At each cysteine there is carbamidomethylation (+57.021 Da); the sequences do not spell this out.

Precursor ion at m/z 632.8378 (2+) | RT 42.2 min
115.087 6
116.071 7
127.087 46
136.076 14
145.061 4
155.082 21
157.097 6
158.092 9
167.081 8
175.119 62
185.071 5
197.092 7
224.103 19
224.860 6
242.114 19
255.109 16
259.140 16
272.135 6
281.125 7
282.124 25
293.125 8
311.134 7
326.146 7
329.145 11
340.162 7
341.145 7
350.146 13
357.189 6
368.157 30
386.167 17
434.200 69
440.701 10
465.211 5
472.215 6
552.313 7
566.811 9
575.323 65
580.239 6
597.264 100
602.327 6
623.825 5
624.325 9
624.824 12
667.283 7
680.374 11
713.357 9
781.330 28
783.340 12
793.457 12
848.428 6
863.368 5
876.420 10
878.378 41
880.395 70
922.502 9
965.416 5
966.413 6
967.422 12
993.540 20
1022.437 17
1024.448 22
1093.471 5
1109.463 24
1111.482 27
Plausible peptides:
1) DRAEIQYITR - 0.99
Matched intensity: 30%
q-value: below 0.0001
Observed mass: 1263.661 Da
Interpreted peaks: 136.08 [Imm-Y] | 158.09 [y1-NH3] | 175.12 [y1] | 255.11 [b2-NH3] | 259.14 [y2-NH3] | 272.14 [b2] | 326.15 [b3-NH3] | 357.19 [int. RAE] | 472.22 [b4] | 552.31 [y4] | 566.81 [y9-NH3 2+] | 575.32 [y9 2+] | 623.83 [p-H2O 2+] | 624.33 [p-NH3 2+] | 624.82 [p-NH3 2+ 13C] | 680.37 [y5] | 713.36 [b6] | 793.46 [y6] | 848.43 [a7] | 876.42 [b7] | 922.50 [y7] | 993.54 [y8]
Looks chimeric with: GPSGSPWYGSDR, 2+, precursor 633.28. Ions: 155.08 [b2] | 242.11 [b3] | 386.17 [b5] | 434.20 [y4] | 597.26 [y5] | 783.34 [y6] | 880.40 [y7] | 967.42 [y8] | 1024.45 [y9] | 1111.48 [y10]

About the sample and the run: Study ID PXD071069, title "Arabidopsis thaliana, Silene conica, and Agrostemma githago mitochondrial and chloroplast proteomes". The proteins underwent trypsin digestion. The instrument in this experiment was Q Exactive HF; ions were fragmented by HCD.